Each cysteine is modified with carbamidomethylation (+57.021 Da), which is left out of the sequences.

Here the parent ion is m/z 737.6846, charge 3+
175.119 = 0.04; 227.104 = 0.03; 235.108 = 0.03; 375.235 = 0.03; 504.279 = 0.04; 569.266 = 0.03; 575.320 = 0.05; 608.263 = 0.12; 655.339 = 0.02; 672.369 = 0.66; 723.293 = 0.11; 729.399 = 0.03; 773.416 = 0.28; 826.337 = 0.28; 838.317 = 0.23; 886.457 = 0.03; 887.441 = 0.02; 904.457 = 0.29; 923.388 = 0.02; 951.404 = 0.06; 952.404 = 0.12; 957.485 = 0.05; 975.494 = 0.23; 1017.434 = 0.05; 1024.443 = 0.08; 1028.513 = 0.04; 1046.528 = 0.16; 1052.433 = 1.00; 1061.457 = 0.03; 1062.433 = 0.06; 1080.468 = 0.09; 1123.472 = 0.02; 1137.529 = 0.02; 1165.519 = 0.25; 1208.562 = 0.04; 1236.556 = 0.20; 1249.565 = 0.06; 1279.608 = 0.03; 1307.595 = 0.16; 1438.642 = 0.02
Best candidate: DFYREDPEIAAMTPAEVTR, confident, 99%
PTMs: none; Calculated mass: 2210.0314 Da; Precursor error: +0.3 ppm; Bonds covered: 12 of 18; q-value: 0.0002; Taxon: Trichoplusia ni; Residues the ladder does not order: D1-D6, V17-T18
Annotated peaks:
175.119  y1
375.235  y3
504.279  y4
575.320  y5
672.369  y6
773.416  y7
904.457  y8
975.494  y9
1046.528  y10
826.337  b6
923.388  b7
1052.433  b8
1165.519  b9
1236.556  b10
1307.595  b11
1438.642  b12
655.339  y6-NH3
957.485  y9-H2O
1028.513  y10-H2O
235.108  a2
1024.443  a8
1137.529  a9
1208.562  a10
227.104  PE internal

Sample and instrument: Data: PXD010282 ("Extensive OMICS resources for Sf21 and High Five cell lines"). The study's record names Spodoptera frugiperda and Trichoplusia ni. Experimental condition: strain: High Five; material: cells; extract: tryptic peptides, high pH reversed-phase prefractionated; method: MaxQuant Andromeda peak list, HCD FTMS. Protein digestion was performed with trypsin. The peak lists were processed by MaxQuant, which moves fragments of known charge to their 1+ m/z.